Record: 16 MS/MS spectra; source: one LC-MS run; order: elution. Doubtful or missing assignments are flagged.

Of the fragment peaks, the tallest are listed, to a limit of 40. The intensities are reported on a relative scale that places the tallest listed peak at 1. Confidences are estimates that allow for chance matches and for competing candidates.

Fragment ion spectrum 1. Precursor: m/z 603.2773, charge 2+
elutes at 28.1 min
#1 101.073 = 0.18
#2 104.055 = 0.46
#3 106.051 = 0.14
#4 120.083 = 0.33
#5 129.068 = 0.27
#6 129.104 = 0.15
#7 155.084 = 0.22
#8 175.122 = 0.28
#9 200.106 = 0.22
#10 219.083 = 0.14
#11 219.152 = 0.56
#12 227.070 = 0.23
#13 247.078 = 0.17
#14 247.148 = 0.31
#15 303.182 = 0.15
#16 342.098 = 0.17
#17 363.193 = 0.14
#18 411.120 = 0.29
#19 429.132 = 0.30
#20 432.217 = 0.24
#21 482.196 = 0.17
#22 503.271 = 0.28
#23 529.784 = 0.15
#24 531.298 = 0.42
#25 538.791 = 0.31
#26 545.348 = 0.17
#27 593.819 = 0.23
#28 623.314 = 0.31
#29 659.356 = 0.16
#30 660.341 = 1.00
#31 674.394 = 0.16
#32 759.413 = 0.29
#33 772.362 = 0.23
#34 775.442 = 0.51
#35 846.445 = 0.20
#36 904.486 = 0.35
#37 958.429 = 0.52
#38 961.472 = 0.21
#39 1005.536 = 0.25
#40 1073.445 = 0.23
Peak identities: 175.122: y1, 303.182: y2, 531.298: y4, 660.341: y5, 759.413: y6, 846.445: y7, 961.472: y8, 227.070: b2-H2O, 342.098: b3-H2O, 429.132: b4-H2O, 101.073: Q immonium
Match: EDDSVEVQ(+0.98)QR - 90% / EDDSVEVQQ(+0.98)R - 5%
Localization is not certain.
Modifications: deamidation on Q8
Protein: DUF1797 domain-containing protein (ykuJ, A0A1D2KYE3)

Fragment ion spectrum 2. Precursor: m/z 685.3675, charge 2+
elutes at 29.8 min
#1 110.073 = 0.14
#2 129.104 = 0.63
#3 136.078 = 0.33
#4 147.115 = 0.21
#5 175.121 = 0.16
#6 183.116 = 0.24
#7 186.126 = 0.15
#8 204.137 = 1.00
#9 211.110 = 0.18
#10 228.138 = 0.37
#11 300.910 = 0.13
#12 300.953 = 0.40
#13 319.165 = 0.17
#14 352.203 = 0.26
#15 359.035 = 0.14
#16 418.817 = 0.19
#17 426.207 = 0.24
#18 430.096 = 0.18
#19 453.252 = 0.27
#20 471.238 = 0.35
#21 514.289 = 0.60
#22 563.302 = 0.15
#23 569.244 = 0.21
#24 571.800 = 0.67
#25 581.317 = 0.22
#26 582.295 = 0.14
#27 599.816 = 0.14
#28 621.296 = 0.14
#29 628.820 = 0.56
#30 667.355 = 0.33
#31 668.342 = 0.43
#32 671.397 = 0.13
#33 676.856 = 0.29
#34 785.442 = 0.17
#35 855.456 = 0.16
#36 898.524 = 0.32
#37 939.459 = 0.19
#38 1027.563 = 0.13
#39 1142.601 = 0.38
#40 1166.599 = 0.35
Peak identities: 147.115: y1, 204.137: y2, 319.165: y3, 671.397: y6, 785.442: y7, 898.524: y8, 1027.563: y9, 514.289: y9²⁺, 1142.601: y10, 571.800: y10²⁺, 628.820: y11²⁺, 228.138: b2, 855.456: b7, 1166.599: b10, 129.104: y1-H2O, 186.126: y2-H2O, 211.110: b2-NH3, 676.856: parent-NH3²⁺
Match: LNN(+0.98)ELNRPVDGK - 99%
Modifications: deamidation on N3

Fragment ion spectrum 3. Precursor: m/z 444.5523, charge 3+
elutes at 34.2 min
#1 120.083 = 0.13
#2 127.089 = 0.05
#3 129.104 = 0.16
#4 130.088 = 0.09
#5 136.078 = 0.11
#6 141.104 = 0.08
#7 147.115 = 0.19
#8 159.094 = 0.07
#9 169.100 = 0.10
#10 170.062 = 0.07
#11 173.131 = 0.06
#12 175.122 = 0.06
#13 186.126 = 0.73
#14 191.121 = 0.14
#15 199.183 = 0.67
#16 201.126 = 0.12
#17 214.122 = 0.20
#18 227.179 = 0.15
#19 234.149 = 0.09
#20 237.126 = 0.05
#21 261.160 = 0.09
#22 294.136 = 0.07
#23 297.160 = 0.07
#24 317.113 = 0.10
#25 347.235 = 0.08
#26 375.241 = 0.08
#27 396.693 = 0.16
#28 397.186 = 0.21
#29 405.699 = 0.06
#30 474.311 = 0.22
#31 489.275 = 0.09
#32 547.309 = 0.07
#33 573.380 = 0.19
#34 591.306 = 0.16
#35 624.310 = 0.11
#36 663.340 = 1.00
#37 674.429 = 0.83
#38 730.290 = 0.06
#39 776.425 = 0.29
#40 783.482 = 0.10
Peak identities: 147.115: y1, 261.160: y2, 489.275: y4, 730.290: b6, 130.088: y1-NH3, 136.078: Y immonium
Match: AEHNYDLDINK - 70%

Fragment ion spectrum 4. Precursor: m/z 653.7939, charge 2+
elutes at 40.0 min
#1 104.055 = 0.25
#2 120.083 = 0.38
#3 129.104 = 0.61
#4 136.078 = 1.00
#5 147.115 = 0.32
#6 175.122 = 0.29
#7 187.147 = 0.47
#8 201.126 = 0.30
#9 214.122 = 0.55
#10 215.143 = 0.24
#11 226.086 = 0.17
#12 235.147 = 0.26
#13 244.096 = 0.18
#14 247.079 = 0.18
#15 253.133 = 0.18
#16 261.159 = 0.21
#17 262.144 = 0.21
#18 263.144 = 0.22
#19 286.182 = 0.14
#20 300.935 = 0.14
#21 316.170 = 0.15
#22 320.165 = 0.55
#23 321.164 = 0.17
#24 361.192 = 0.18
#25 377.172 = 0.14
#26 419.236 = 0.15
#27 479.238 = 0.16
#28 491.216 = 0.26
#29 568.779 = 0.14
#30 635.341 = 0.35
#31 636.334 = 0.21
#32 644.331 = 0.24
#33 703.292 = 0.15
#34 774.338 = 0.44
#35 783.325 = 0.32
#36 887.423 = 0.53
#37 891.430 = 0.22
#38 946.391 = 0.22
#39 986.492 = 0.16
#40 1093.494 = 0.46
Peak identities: 147.115: y1, 262.144: y2, 377.172: y3, 491.216: y4, 783.325: y6, 946.391: y7, 214.122: b2, 361.192: b3, 129.104: y1-H2O, 120.083: F immonium, 136.078: Y immonium
Match: VNFYYENDN(+0.98)K - 90% / VNFYYEN(+0.98)DNK - 5%
Localization is not certain.
Modifications: deamidation on N9
Protein: Uncharacterized protein (CNY62_02905, A0A291BW23)

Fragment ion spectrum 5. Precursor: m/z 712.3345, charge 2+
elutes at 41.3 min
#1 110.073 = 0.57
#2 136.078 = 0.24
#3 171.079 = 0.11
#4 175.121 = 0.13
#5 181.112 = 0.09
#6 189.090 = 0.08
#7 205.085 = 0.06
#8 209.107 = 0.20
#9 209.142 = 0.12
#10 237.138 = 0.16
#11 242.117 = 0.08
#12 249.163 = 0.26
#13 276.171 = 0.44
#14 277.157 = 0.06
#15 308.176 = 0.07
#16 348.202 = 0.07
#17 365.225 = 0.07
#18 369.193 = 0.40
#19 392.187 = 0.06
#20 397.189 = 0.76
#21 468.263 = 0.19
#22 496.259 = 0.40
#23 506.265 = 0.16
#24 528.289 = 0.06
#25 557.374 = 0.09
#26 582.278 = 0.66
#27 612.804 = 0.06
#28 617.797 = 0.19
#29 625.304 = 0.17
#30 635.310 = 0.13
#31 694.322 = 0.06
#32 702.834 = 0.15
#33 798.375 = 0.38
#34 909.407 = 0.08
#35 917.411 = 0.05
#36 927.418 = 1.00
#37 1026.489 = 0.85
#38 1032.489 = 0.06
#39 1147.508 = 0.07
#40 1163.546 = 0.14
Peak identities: none made
Match: unassigned

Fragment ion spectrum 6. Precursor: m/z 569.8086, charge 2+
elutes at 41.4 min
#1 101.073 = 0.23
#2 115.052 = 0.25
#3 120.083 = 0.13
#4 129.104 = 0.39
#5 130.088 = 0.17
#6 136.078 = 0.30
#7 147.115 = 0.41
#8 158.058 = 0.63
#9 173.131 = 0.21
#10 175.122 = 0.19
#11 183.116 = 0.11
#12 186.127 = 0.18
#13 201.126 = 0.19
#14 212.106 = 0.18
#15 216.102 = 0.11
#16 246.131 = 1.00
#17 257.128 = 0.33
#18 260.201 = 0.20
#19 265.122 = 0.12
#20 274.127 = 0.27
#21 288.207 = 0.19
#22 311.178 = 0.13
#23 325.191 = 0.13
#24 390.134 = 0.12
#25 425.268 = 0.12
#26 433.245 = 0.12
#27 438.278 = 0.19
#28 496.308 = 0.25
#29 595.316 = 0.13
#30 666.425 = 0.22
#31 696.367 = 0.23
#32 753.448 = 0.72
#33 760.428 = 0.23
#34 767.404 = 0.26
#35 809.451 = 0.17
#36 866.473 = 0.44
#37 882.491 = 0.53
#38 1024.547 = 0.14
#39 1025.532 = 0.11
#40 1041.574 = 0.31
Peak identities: 175.122: y1, 288.207: y2, 425.268: y3, 496.308: y4, 753.448: y7, 882.491: y8, 158.058: b1, 257.128: b2
Match: (+43.01)-NVESGIAHIR - 90%
Modifications: carbamylation on the N-terminus
Protein: Small ribosomal subunit protein uS11 (rpsK, A0A1D2KGU2)

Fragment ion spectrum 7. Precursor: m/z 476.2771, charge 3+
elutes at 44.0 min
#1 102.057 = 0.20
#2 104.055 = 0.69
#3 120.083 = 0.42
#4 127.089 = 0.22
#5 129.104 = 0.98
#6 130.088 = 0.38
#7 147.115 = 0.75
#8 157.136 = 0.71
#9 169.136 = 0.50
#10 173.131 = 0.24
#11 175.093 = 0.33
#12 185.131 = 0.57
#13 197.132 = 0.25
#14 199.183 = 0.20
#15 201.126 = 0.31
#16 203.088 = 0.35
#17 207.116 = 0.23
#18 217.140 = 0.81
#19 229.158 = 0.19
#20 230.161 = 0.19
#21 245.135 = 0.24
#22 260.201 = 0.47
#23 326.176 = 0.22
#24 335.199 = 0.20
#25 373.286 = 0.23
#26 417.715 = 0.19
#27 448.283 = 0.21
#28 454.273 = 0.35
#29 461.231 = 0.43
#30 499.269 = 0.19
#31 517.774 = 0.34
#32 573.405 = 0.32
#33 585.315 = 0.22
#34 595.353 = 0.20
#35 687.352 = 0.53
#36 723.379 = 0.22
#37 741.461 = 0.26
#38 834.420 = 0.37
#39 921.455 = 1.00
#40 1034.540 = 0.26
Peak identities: 147.115: y1, 260.201: y2, 373.286: y3, 573.405: y5, 741.461: y7, 454.273: b4, 585.315: b5, 129.104: y1-H2O, 130.088: y1-NH3, 326.176: PVE internal, 102.057: E immonium, 104.055: M immonium
Match: KPVEMTGE(-18.01)SLIIK - 70% / KPVEMT(-18.01)GESLIIK - 15%
Localization is not certain.

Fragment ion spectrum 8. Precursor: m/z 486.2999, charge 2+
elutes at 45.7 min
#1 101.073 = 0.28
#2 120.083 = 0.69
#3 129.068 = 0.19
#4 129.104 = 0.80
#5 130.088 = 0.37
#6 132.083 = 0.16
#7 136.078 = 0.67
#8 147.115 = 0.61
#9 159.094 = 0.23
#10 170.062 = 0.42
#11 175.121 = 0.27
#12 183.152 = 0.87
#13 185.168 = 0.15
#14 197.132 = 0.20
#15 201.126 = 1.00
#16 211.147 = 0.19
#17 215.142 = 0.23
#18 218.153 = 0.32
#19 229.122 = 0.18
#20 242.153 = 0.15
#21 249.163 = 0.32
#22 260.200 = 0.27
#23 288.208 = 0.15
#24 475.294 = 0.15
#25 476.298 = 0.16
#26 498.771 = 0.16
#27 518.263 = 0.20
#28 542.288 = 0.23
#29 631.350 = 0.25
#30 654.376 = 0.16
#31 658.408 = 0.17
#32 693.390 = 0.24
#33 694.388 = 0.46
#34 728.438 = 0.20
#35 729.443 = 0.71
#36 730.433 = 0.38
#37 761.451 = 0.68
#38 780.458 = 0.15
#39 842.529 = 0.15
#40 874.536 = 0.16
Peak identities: 147.115: y1, 260.200: y2, 761.451: y7, 874.536: y8, 211.147: b2, 129.104: y1-H2O, 130.088: y1-NH3, 694.388: b7-H2O, 183.152: a2
Match: PISLATELK - 98%
Modifications: none
Protein: Ribose-5-phosphate isomerase A (rpiA, A0A1D2L1I5)
Cleavage: one end was not made by the enzyme

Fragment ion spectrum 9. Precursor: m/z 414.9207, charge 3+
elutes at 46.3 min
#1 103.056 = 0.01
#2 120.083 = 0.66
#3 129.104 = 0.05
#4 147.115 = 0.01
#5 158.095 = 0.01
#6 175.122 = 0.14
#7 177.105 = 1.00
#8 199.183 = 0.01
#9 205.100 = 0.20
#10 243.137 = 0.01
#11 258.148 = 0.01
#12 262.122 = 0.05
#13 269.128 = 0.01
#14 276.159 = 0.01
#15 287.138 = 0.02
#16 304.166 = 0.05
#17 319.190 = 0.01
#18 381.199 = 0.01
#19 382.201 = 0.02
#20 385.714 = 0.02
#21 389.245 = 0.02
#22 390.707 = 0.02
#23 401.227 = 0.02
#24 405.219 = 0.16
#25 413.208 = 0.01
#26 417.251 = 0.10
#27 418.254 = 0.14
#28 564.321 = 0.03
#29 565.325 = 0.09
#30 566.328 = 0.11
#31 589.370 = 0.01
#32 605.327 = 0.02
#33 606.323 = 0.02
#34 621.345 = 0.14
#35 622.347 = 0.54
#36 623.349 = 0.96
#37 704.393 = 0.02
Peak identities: 147.115: y1, 276.159: y2, 389.245: y3, 589.370: y5, 704.393: y6, 129.104: y1-H2O, 258.148: y2-H2O, 319.190: b6-NH3²⁺
Match: IKPSIDSLLEK - 90%
Modifications: none
Protein: DNA-directed RNA polymerase subunit omega (rpoZ, A0A291KIU7)
Cleavage: one end was not made by the enzyme

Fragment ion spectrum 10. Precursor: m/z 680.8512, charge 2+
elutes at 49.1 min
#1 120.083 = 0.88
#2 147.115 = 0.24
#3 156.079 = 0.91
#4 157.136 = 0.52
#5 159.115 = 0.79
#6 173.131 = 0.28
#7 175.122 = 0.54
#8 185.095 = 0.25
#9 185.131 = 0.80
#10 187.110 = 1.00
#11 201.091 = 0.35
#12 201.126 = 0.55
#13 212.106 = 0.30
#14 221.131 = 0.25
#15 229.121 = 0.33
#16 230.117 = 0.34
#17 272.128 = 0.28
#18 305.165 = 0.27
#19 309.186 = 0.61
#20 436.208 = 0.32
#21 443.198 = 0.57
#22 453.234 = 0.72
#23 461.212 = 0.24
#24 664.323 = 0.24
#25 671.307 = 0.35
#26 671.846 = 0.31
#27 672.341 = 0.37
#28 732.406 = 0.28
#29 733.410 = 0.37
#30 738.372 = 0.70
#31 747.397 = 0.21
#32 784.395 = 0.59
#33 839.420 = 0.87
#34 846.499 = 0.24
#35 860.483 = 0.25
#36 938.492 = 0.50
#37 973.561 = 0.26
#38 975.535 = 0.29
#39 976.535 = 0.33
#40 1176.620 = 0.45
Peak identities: 156.079: y1, 671.307: y6, 784.395: y7, 230.117: b2, 212.106: b2-H2O, 461.212: b4-NH3, 671.846: parent-H2O²⁺, 120.083: F immonium
Match: QTFTVIDETGIH - 65%

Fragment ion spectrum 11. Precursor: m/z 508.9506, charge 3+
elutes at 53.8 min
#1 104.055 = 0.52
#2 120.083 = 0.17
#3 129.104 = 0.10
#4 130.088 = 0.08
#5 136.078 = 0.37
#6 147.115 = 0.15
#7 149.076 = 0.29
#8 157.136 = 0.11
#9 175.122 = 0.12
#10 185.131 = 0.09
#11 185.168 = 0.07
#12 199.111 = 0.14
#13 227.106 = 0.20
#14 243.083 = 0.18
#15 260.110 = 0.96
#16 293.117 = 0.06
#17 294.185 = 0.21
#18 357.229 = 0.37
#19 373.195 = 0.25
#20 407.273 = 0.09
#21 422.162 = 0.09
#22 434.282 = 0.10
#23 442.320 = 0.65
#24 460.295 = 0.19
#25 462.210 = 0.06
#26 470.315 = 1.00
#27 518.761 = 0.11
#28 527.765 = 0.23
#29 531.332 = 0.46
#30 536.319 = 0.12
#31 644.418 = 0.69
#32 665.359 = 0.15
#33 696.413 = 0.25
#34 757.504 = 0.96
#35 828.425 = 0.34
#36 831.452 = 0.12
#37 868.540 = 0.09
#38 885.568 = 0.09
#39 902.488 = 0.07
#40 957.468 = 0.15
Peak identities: 147.115: y1, 294.185: y2, 407.273: y3, 536.319: y4, 665.359: y5, 828.425: y6, 957.468: y7, 527.765: y8²⁺, 357.229: b3, 470.315: b4, 696.413: b6, 129.104: y1-H2O, 130.088: y1-NH3, 518.761: y8-H2O²⁺, 442.320: a4, 422.162: EYE internal, 120.083: F immonium, 136.078: Y immonium
Match: RLSIPEYEELFK picked at isotope +1 - 99%
Modifications: none
Protein: Hydroxymethylglutaryl-CoA synthase (mvaS, A0A1D2L756)

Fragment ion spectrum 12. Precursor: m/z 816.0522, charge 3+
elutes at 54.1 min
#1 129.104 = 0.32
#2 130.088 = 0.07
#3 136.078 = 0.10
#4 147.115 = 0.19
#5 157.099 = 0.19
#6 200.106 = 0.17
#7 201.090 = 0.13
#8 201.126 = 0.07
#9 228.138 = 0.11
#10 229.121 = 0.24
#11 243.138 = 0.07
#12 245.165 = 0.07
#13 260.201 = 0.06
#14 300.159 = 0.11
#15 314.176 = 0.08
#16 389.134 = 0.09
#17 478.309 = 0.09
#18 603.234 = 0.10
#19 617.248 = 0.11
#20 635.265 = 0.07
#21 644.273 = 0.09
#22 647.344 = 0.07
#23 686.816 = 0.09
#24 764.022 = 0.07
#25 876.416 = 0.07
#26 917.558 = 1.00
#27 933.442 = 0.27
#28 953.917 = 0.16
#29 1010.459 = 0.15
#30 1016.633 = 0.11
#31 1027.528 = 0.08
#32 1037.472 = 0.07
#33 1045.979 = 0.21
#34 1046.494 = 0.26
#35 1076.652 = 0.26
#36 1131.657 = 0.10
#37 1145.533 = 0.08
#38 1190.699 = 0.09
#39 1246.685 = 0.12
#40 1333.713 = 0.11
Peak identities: 147.115: y1, 647.344: y7, 876.416: y10, 933.442: y11, 953.917: y20²⁺, 1010.459: y21²⁺, 1045.979: y22²⁺, 1145.533: y24²⁺, 764.022: y24³⁺, 157.099: b2, 228.138: b3, 130.088: y1-NH3, 1037.472: y22-NH3²⁺, 129.104: a2, 300.159: LAD internal, 136.078: Y immonium
Match: GVAQALADSDAYSIIGGGDSAAAAEK, carrying a calcium ion in place of two protons (+37.947 Da) at an undetermined site - 40%

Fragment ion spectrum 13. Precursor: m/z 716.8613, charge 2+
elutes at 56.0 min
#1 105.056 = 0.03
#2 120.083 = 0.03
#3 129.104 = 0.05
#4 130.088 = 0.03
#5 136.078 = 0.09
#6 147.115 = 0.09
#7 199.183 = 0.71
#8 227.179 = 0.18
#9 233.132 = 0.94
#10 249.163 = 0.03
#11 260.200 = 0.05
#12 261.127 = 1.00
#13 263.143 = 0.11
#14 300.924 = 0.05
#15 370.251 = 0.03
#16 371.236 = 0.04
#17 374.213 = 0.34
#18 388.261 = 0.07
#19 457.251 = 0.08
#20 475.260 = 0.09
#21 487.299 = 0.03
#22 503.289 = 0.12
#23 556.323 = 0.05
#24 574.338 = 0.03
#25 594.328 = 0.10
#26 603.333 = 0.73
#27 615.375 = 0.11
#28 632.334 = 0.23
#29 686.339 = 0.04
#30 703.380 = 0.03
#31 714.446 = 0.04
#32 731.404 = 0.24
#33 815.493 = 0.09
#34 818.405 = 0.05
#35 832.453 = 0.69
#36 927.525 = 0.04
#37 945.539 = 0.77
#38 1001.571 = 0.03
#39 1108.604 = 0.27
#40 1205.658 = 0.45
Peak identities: 615.375: y5, 714.446: y6, 815.493: y7, 1001.571: y8, 370.251: y3-NH3
Match: SN(+0.98)NDWTVPMVIR - 35% / SNN(+0.98)DWTVPMVIR - 10%
Localization is not certain.

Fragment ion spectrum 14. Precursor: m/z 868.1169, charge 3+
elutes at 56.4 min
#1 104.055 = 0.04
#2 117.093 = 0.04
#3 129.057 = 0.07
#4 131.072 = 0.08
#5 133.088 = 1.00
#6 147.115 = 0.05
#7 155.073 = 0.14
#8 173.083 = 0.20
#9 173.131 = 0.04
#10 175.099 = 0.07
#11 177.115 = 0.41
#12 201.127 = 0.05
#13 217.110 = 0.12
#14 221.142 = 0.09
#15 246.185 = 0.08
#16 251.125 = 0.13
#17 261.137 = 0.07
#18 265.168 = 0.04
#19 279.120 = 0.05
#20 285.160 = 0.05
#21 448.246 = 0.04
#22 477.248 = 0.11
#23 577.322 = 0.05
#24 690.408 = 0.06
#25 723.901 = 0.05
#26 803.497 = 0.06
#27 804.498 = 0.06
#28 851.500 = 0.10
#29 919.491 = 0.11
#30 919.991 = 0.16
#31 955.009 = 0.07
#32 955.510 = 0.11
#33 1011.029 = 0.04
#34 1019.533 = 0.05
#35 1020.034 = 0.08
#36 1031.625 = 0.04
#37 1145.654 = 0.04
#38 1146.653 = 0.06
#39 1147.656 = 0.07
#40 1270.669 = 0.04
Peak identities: 147.115: y1, 246.185: y2, 448.246: y4, 1270.669: y11, 919.491: y17²⁺, 955.009: y18²⁺, 1019.533: y19²⁺, 279.120: b2, 251.125: a2, 104.055: M immonium, 919.991: y17²⁺ iso1, 955.510: y18²⁺ iso1, 1020.034: y19²⁺ iso1
Match: MFNGLEAPTQGAIHINDVMISDVK picked at isotope +2 - 80% / MFN(+0.98)GLEAPTQGAIHINDVMISDVK picked at isotope +1 - 5%
A deamidated peptide is hard to tell from a heavier isotope of the unmodified one.

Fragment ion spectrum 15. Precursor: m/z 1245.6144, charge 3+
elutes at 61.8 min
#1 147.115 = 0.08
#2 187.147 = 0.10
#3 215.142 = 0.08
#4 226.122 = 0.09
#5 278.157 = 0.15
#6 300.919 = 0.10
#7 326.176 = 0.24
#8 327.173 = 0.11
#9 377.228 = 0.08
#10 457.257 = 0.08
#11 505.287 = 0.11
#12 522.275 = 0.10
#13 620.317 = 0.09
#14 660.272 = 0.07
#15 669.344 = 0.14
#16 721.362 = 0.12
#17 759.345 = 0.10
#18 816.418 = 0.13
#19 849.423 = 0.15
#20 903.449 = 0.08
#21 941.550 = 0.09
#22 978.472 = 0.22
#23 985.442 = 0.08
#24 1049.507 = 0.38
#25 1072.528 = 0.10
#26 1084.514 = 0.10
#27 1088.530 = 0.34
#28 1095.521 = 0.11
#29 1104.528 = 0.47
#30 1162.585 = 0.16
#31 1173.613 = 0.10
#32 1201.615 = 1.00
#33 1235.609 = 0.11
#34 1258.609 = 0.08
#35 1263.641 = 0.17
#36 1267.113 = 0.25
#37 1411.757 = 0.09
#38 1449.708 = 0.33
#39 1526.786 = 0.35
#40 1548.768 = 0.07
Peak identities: 147.115: y1, 278.157: y2, 377.228: y3, 505.287: y4, 620.317: y5, 721.362: y6, 849.423: y7, 978.472: y8, 1049.507: y9, 1162.585: y10, 1263.641: y11, 1449.708: y13, 1548.768: y14, 1104.528: y20²⁺, 1267.113: y23²⁺, 522.275: b5, 669.344: b6, 816.418: b7, 903.449: b8, 1088.530: b10, 1201.615: b11, 1411.757: b13, 1526.786: b14, 1072.528: y20-CH4SO²⁺, 1095.521: y20-H2O²⁺, 1084.514: b20-H2O²⁺, 1173.613: a11, 187.147: TI-CO internal, 215.142: TI internal, 226.122: PQ internal, 326.176: PLD internal, 327.173: PQT internal, 660.272: PQTGEM(+15.99) internal
Match: VGDLHFFSGQIPLDPQTGEM(+15.99)VGETIAEQTDQVMK picked at isotope +1 - 95%
Modifications: oxidation on M20

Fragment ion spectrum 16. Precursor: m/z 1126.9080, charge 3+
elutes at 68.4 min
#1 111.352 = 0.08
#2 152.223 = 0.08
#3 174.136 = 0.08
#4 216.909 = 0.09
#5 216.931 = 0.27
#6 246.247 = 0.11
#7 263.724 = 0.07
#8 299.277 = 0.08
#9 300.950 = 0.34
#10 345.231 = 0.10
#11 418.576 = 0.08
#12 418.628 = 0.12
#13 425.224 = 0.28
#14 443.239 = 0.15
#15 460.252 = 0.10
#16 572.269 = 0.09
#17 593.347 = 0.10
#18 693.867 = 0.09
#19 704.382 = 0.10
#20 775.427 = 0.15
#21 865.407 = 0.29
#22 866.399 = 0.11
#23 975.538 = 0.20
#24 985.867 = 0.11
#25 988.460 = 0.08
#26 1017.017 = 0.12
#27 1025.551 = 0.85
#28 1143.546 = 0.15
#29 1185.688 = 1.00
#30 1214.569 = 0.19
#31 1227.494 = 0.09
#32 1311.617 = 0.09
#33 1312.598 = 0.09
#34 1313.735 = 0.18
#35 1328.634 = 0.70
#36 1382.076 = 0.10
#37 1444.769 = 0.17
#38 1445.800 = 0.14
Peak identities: 345.231: y3, 460.252: y4, 704.382: y6, 775.427: y7, 975.538: y9, 1185.688: y11, 593.347: y11²⁺, 1313.735: y12, 1444.769: y13, 1025.551: y18²⁺, 1143.546: b11, 572.269: b11²⁺, 1214.569: b12, 1328.634: b13, 1017.017: y18-NH3²⁺, 1311.617: y24-NH3²⁺
Match: NALTMHATTMAANPPFTYMQPLSLALMDAVR picked at isotope +1 - 90%
Modifications: none

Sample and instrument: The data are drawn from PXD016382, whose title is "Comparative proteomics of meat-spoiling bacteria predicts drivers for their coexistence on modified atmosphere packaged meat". Recorded for this sample: material: bacterial cells; medium: meat simulation medium; time: exponential growth phase. Enzyme used for proteolysis: trypsin. Which instrument and fragmentation? Q Exactive HF-X and HCD.